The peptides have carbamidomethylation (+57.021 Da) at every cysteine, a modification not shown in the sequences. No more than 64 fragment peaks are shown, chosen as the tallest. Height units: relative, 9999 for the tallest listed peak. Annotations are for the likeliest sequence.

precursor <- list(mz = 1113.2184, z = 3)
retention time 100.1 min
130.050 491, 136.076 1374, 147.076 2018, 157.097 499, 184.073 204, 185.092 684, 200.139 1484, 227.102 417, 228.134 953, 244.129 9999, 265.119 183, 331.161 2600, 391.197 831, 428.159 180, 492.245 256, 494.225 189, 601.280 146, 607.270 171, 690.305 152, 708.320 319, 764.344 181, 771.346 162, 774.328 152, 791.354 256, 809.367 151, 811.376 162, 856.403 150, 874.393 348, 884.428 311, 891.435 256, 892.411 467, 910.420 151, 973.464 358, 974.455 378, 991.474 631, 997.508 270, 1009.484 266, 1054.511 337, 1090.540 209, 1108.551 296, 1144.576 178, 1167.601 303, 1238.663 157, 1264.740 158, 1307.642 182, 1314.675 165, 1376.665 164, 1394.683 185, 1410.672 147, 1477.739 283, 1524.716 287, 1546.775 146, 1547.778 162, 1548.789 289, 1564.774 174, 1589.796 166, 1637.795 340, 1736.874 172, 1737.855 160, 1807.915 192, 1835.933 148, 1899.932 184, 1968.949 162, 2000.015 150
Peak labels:
y1 +Q	147.076
y2 +P	244.129
y3 +S	331.161
y4 +Y	494.225
y7 +HIF	891.435
y11	1410.672
y12 +N	1524.716
y13 +L	1637.795
y15 +GI	1807.915
b2 +NL	228.134
b3 +Y	391.197
b4 +T	492.245
b5 +D	607.270
b6 +T	708.320
b7 +T	809.367
b8 +T	910.420
b9 +V	1009.484
b10 +V	1108.551
y1-NH3	130.050
y2-NH3	227.102
b6-H2O	690.305
b7-H2O	791.354
b8-H2O	892.411
b9-H2O	991.474
b10-H2O	1090.540
a2	200.139
internal SP-CO	157.097
internal SP	185.092
internal YT	265.119
Y immonium	136.076
Sequence: NLYTDTTTVVSTYAGILNDQIYHIFYSPQ
Probability: 99%
Mods: none | Chemical formula: C153H225N35O49 | Error: +4.3 ppm | Explained intensity: 79% | Bond coverage: 18 of 28 | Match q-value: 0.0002 | Species: Dicentrarchus labrax | Order not fixed by the main ion series: N1-L2, S11-A14, G15-I16, D19-Y22, H23-F25

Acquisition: Organism(s): Dicentrarchus labrax. Sample conditions: material: blood serum. Digestion: trypsin. Mass spectrometer: Orbitrap Exploris 480.